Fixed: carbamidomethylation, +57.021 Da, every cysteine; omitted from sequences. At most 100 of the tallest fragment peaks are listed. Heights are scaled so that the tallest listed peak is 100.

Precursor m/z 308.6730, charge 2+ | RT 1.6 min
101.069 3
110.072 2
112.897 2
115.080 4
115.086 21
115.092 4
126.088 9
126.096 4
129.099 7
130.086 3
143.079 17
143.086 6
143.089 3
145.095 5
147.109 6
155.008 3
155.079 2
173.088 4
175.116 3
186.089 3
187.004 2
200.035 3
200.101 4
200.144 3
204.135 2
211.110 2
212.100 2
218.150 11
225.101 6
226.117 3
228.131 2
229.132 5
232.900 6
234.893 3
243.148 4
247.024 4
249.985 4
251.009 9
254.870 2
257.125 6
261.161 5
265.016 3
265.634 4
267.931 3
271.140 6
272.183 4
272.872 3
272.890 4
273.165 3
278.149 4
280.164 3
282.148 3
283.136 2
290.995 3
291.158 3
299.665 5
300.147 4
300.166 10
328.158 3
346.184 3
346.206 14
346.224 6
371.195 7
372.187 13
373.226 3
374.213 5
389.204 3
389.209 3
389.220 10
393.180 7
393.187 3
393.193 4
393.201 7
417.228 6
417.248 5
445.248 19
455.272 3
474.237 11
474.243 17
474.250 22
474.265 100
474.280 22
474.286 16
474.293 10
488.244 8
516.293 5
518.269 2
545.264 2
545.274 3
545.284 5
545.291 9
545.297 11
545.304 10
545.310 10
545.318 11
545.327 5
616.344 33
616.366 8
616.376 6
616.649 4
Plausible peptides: {"AAGAGAAK": "almost certain"}
PTMs: none
Calculated monoisotopic mass: 615.3340 Da
Source protein: Histone H1.5 (H1-5, P16401)
Taxon: Homo sapiens
Neutral mass: 615.331 Da
Order taken from the database: A7-K8
Annotated peaks: 115.086 [a_2], 130.086 [y_1-NH3], 143.079 [b_2], 200.101 [b_3], 218.150 [y_2], 257.125 [internal AGAG], 271.140 [b_4], 299.665 [precursor-H2O(2+)], 300.166 [precursor-NH3(2+)], 328.158 [b_5], 346.206 [y_4], 417.248 [y_5], 474.265 [y_6], 545.304 [y_7]

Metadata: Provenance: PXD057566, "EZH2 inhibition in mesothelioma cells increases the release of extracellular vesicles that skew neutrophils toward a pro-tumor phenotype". Source organism: Homo sapiens. The sample: strain: MSTO-211H; health: malignant pleural mesothelioma; material: spheroid cell lysate; treatment: EPZ-6438 (tazemetostat); dose: 10 µM; time: 72 h; setting: multicellular spheroids; method: micro-LC C18, TripleTOF 5600+, positive mode. Proteolytic enzyme: trypsin.